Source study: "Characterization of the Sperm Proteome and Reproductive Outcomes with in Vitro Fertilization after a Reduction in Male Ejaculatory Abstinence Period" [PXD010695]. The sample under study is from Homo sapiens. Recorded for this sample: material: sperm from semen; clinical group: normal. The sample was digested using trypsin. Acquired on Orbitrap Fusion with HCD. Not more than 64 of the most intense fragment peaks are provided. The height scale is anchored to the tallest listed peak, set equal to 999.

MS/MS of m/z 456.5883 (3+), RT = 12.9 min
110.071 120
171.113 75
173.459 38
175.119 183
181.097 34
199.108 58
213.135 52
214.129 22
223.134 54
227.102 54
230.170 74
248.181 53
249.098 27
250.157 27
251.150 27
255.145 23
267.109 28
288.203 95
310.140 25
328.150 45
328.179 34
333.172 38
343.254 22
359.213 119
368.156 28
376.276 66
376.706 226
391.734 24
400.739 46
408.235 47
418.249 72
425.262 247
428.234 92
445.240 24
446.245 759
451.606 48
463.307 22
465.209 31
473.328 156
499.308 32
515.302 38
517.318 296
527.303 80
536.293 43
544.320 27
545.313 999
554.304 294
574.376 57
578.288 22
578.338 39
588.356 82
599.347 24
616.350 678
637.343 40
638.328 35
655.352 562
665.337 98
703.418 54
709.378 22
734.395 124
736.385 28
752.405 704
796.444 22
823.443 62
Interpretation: [+229.1629]-ESVAPTEHLR
How sure: secure
Mods: a TMT 6/10/11-plex tag on the N-terminus
Theoretical neutral mass: 1366.7408 Da
Precursor error: +1.7 ppm
Matched intensity: 85%
Bond coverage: 9 of 9
Protein: Dynein axonemal heavy chain 7 (DNAH7, Q8WXX0)
Position in protein: 483-492
Neutral mass: 1366.743 Da
Order taken from the database: none
Ions assigned:
mz,ion
545.313,b3
446.245,b2
752.405,y6
616.350,b4
655.352,y5
517.318,a3
554.304,y4
425.262,y3
376.706,y6^2
175.119,y1
734.395,y6-H2O
110.071,H immonium
359.213,b1
288.203,y2
428.234,b2-H2O
588.356,a4
527.303,b3-H2O
171.113,int VA
230.170,intact tag
418.249,a2
823.443,y7
199.108,int PT
213.135,y3^2
408.235,y3-NH3
328.150,int PTE
536.293,y4-H2O
637.343,y5-H2O
638.328,y5-NH3
181.097,int PT-H2O
328.179,y5^2
465.209,int PTEH
368.156,int TEH
267.109,int EH
251.150,int HL
249.098,int EH-H2O
310.140,int PTE-H2O
796.444,b6-H2O